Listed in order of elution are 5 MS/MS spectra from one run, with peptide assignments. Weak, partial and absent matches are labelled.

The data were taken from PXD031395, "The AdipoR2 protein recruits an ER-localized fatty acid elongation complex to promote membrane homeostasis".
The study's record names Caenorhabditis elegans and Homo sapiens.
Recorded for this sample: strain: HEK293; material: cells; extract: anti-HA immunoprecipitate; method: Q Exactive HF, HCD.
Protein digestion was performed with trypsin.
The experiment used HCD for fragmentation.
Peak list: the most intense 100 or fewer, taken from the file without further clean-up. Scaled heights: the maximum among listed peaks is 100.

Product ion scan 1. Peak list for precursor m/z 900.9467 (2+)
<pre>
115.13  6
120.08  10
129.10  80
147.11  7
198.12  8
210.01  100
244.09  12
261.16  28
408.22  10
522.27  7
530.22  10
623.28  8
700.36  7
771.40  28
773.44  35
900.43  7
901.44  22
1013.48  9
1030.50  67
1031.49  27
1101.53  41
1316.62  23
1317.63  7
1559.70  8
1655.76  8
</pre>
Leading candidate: KLNESQAPKADN[Ammonia-loss]NFNK, 0.60; or KLNESQAPKADNN[Ammonia-loss]FNK, 0.10
Same sequence; the site is what is uncertain.
Identified fragments (first sequence): 120.08: imm(F) | 129.10: y1-H2O | 147.11: y1 | 244.09: int NE | 261.16: y2 | 408.22: y3 | 522.27: y4 | 623.28: int PKADN[Ammonia-loss]N | 700.36: b6 | 771.40: b7 | 1030.50: y9 | 1031.49: y9 M+1 | 1101.53: y10 | 1316.62: y12 | 1317.63: y12 M+1 | 1559.70: y14 | 1655.76: y15-NH3

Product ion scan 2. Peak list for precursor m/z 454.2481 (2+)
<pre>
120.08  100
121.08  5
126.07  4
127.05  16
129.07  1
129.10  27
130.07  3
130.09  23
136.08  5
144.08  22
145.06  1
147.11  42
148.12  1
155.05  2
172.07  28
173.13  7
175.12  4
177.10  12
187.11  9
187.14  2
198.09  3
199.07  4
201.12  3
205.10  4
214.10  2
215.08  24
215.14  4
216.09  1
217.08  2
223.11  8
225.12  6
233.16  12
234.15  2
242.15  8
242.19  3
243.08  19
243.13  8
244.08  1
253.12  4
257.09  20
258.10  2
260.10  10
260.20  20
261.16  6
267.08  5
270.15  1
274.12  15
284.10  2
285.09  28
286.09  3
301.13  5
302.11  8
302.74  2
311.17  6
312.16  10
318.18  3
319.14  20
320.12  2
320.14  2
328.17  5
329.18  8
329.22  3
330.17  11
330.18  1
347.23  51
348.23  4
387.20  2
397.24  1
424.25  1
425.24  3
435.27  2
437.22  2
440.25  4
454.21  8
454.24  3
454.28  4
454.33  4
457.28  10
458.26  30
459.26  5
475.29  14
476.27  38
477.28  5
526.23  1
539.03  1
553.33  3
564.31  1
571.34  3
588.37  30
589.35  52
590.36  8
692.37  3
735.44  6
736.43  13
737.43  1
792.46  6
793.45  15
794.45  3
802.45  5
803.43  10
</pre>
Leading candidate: N[Deamidated]GFIQSLK, 0.50; or NGFIQ[Deamidated]SLK, 0.40
Same sequence; the site is what is uncertain.
Identified fragments (first sequence): 120.08: imm(F) | 121.08: imm(F) M+1 | 129.10: y1-H2O | 130.09: y1-NH3 | 145.06: a2 | 147.11: y1 | 148.12: y1 M+1 | 155.05: b2-H2O | 242.19: y2-H2O | 260.20: y2 | 302.11: b3-H2O | 311.17: int IQS-H2O | 318.18: int GFI | 320.12: b3 | 329.18: int IQS | 329.22: y3-H2O | 330.18: int IQS M+1 | 347.23: y3 | 348.23: y3 M+1 | 457.28: y4-H2O | 458.26: y4-NH3 | 459.26: y4-NH3 M+1 | 475.29: y4 | 571.34: y5-NH3 | 588.37: y5 | 735.44: y6 | 792.46: y7

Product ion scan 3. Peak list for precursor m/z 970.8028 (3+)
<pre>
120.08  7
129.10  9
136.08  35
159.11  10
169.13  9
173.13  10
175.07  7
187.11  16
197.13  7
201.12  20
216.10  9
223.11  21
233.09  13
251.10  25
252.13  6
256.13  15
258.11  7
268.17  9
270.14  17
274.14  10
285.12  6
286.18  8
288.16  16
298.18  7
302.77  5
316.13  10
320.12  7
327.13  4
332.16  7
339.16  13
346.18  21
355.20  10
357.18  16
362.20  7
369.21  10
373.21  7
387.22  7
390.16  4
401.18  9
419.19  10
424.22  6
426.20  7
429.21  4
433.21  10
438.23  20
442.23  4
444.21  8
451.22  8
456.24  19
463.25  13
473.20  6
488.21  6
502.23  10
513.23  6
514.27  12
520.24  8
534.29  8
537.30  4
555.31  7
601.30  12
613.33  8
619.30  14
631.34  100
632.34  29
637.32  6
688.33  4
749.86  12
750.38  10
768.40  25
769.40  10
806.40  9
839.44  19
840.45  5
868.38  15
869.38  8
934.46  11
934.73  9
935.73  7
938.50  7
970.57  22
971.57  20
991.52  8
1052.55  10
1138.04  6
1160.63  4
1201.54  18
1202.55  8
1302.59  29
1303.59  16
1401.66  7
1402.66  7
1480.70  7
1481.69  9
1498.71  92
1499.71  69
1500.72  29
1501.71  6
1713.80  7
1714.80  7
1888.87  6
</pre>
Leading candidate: YSLSSVVSVTSSSQPVTC[Methylthio]NVAHPATNTK, 0.99
Identified fragments: 129.10: y1-H2O | 136.08: imm(Y) | 159.11: int SV-CO | 169.13: int PV-CO | 173.13: int SL-CO | 175.07: int SS | 187.11: int SV | 197.13: int PV | 201.12: int SL | 216.10: int SQ | 223.11: a2 | 233.09: b2-H2O | 251.10: b2 | 252.13: int PAT-H2O | 256.13: int SSV-H2O | 268.17: int SVV-H2O | 270.14: int PAT | 274.14: int SSV | 286.18: int SVV | 288.16: int SLS | 298.18: int PVT | 346.18: b3-H2O | 362.20: y3 | 373.21: int SSVV | 387.22: int LSSV | 390.16: int SSSQ | 433.21: b4-H2O | 451.22: b4 | 463.25: y4 | 520.24: b5-H2O | 534.29: y5 | 613.33: y6-H2O | 619.30: b6-H2O | 631.34: y6 | 632.34: y6 M+1 | 637.32: b6 | 749.86: y14^2 | 768.40: y7 | 769.40: y7 M+1 | 839.44: y8 | 840.45: y8 M+1 | 938.50: y9 | 1052.55: y10 | 1201.54: y11 | 1202.55: y11 M+1 | 1302.59: y12 | 1303.59: y12 M+1 | 1401.66: y13 | 1402.66: y13 M+1 | 1480.70: y14-H2O | 1481.69: y14-NH3 | 1498.71: y14 | 1499.71: y14 M+1 | 1500.72: y14 M+2 | 1501.71: y14 M+3 | 1713.80: y16 | 1714.80: y16 M+1

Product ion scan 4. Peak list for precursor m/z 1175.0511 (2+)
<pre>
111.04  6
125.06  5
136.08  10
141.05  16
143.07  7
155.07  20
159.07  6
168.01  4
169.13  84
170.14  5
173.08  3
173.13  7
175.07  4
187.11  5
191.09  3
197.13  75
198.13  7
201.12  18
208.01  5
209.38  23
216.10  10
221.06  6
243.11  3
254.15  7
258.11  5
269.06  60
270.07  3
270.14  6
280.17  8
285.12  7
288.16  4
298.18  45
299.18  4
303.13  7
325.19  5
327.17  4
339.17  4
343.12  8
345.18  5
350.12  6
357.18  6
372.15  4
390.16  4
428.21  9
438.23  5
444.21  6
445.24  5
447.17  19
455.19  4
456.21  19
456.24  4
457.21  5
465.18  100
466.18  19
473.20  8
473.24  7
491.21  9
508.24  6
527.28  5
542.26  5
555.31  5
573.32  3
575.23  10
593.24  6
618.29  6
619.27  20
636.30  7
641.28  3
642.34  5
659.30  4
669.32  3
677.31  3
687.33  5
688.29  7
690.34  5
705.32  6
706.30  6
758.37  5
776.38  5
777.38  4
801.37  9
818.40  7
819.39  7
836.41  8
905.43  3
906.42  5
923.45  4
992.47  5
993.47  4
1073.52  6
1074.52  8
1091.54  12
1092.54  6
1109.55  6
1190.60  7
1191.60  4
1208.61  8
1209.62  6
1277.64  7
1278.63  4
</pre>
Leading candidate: QSSGLYSLSSVVSVTSSSQPVTC[Methylthio], 0.99
Identified fragments: 136.08: imm(Y) | 168.01: y1 | 169.13: int PV-CO | 170.14: int PV-CO M+1 | 173.13: int SL-CO | 175.07: int SS | 187.11: int SV | 197.13: int PV | 198.13: int PV M+1 | 201.12: int SL | 216.10: b2 | 269.06: y2 | 270.07: y2 M+1 | 270.14: int SLS-H2O | 280.17: int PVT-H2O | 285.12: b3-H2O | 288.16: int SLS | 298.18: int PVT | 299.18: int PVT M+1 | 303.13: b3 | 325.19: int QPV | 343.12: b4-NH3 | 345.18: int SSGL | 350.12: y3-H2O | 390.16: int SSSQ | 445.24: a5 | 447.17: y4-H2O | 456.21: b5-NH3 | 457.21: b5-NH3 M+1 | 465.18: y4 | 466.18: y4 M+1 | 473.24: b5 | 575.23: y5-H2O | 593.24: y5 | 618.29: b6-H2O | 619.27: b6-NH3 | 636.30: b6 | 705.32: b7-H2O | 706.30: b7-NH3 | 818.40: b8-H2O | 819.39: b8-NH3 | 836.41: b8 | 905.43: b9-H2O | 906.42: b9-NH3 | 923.45: b9 | 992.47: b10-H2O | 993.47: b10-H2O M+1 | 1091.54: b11-H2O | 1092.54: b11-H2O M+1 | 1109.55: b11 | 1190.60: b12-H2O | 1191.60: b12-H2O M+1 | 1208.61: b12 | 1209.62: b12 M+1 | 1277.64: b13-H2O | 1278.63: b13-H2O M+1

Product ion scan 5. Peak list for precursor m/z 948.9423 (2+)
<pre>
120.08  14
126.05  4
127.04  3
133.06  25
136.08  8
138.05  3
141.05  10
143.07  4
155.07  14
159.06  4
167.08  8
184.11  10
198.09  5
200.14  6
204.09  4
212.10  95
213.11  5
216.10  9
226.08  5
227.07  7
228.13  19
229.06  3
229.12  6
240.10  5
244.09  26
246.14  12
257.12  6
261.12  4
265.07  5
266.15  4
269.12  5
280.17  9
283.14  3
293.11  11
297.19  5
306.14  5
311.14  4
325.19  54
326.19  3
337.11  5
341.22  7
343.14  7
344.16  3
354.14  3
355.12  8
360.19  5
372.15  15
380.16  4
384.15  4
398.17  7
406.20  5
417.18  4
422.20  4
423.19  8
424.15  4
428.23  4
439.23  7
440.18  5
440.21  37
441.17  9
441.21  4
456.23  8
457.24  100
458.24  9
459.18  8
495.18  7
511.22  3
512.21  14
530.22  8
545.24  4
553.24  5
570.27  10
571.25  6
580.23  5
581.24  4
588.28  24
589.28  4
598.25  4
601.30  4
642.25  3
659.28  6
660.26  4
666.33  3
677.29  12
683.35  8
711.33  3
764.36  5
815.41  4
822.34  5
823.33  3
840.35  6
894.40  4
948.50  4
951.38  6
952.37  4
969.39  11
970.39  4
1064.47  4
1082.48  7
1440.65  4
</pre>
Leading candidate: DQQSAFYEILNMPNLN, 0.99
Identified fragments: 120.08: imm(F) | 133.06: y1 | 136.08: imm(Y) | 184.11: int PN-CO | 212.10: int PN | 213.11: int PN M+1 | 216.10: a2 | 226.08: b2-H2O | 227.07: b2-NH3 | 228.13: y2-H2O | 229.12: y2-NH3 | 244.09: b2 | 246.14: y2 | 257.12: int QQ | 283.14: int FY-CO | 293.11: int YE | 306.14: int SAF | 311.14: int FY | 325.19: int PNL | 326.19: int PNL M+1 | 341.22: int ILN | 343.14: int NMP | 344.16: a3 | 354.14: b3-H2O | 355.12: b3-NH3 | 360.19: y3 | 372.15: b3 | 406.20: int YEI | 439.23: y4-H2O | 440.18: int FYE | 440.21: y4-NH3 | 441.17: b4-H2O | 441.21: y4-NH3 M+1 | 456.23: int LNMP | 457.24: y4 | 458.24: y4 M+1 | 459.18: b4 | 511.22: int AFYE | 512.21: b5-H2O | 530.22: b5 | 571.25: y5-NH3 | 588.28: y5 | 589.28: y5 M+1 | 659.28: b6-H2O | 660.26: b6-NH3 | 677.29: b6 | 815.41: y7 | 822.34: b7-H2O | 823.33: b7-NH3 | 840.35: b7 | 951.38: b8-H2O | 969.39: b8 | 970.39: b8 M+1 | 1064.47: b9-H2O | 1082.48: b9 | 1440.65: b12